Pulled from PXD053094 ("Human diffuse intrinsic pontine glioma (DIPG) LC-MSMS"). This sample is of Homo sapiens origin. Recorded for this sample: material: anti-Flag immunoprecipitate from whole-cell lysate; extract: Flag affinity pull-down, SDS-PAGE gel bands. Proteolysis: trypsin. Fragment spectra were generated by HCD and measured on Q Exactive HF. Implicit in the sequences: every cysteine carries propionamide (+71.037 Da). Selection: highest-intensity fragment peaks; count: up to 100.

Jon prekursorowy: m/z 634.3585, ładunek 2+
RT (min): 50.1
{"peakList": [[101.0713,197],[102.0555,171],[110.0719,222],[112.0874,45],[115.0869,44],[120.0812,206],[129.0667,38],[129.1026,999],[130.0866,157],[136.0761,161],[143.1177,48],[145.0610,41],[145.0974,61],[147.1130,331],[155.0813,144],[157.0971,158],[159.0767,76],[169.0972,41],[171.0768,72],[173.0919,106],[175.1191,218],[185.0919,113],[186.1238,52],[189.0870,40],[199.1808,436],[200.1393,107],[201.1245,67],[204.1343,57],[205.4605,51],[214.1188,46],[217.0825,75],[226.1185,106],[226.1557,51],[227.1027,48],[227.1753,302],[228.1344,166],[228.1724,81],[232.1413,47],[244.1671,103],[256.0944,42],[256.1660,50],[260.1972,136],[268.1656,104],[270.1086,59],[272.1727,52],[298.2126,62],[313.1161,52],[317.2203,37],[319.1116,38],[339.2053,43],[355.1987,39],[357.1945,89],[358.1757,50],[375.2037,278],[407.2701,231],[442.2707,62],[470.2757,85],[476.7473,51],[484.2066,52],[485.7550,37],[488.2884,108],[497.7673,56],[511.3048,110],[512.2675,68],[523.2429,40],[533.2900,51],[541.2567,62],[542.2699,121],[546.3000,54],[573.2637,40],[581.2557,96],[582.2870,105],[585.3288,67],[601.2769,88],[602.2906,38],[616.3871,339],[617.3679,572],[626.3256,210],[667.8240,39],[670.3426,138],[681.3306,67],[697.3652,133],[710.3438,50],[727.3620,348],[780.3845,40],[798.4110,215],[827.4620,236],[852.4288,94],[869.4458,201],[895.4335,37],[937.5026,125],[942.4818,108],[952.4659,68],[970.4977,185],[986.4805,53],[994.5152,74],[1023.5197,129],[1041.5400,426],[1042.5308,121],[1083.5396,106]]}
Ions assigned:
* 110.0719 = Imm-H
* 129.1026 = y1-H2O
* 130.0866 = y1-NH3
* 147.1130 = y1
* 199.1808 = a2
* 227.1753 = b2
* 260.1972 = y2
* 298.2126 = b3
* 317.2203 = y3
* 476.7473 = y10-H2O²⁺
* 485.7550 = y10²⁺
* 511.3048 = y5
* 512.2675 = y11-H2O²⁺
* 626.3256 = y6
* 697.3652 = y7
* 798.4110 = y8
* 852.4288 = y9-NH3
* 869.4458 = y9
* 970.4977 = y10
* 1023.5197 = y11-H2O
* 1041.5400 = y11
Sequences that fit:
* LLATATAN[Deamidated]GHGLK [98%]
Calculated mass: 1266.6932 Da; Intensity explained: 37%; Bonds covered: 10 of 12; Organism: Homo sapiens; Measured neutral mass: 1266.702 Da